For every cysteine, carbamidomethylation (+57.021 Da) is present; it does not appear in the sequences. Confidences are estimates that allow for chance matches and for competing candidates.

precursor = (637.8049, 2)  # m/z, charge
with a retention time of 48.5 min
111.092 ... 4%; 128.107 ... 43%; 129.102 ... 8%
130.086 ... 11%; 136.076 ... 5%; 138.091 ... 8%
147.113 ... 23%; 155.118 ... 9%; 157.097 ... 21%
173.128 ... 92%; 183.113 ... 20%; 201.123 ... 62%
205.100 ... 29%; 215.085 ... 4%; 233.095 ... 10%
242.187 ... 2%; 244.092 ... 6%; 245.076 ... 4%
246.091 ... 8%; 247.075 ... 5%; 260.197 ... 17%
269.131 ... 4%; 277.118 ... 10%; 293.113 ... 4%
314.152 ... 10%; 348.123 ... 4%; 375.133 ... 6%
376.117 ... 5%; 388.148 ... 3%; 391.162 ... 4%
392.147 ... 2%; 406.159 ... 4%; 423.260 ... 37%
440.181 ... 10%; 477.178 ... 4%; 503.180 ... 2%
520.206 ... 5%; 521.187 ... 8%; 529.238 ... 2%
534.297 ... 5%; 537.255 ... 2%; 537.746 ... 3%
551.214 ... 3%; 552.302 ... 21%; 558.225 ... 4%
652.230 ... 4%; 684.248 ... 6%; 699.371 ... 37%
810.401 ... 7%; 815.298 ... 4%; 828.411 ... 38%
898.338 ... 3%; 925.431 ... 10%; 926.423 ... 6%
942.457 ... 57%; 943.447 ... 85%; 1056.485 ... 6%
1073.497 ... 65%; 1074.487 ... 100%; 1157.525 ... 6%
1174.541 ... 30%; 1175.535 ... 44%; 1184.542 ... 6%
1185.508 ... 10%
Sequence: VTMN[Deamidated]EFEYLK - medium; VTMNEFEYLK with an M+1 precursor - very low
Deamidation and a 13C precursor both add about 1 Da.
Protein match: RAC-alpha serine/threonine-protein kinase (AKT1, P31749); Protein positions: 145-154; Organism: Homo sapiens; Precursor neutral mass: 1273.595 Da
Annotation for the first candidate: y1-H2O (129.10) | y1-NH3 (130.09) | imm(Y) (136.08) | y1 (147.11) | a2 (173.13) | b2-H2O (183.11) | b2 (201.12) | internal TM-CO (205.10) | internal TM-H2O (215.09) | internal TM (233.10) | y2-H2O (242.19) | internal N[Deamidated]E (245.08) | internal MN[Deamidated] (247.08) | y2 (260.20) | internal EF (277.12) | internal EY (293.11) | b3-H2O (314.15) | internal TMN[Deamidated] (348.12) | internal MN[Deamidated]E (376.12) | internal EFE-H2O (388.15) | internal N[Deamidated]EF (392.15) | internal EFE (406.16) | y3 (423.26) | internal FEY (440.18) | internal N[Deamidated]EFE (521.19) | y4-H2O (534.30) | y8^2+ (537.75) | y4 (552.30) | b5-H2O (558.23) | y5 (699.37) | y6-H2O (810.40) | y6 (828.41) | y7-H2O (925.43) | y7-NH3 (926.42) | y7 (943.45) | y8 (1074.49) | y9-H2O (1157.53) | y9 (1175.54)

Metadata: Taxon: Homo sapiens. The protein sample was treated with trypsin for digestion. Fragmentation method: HCD.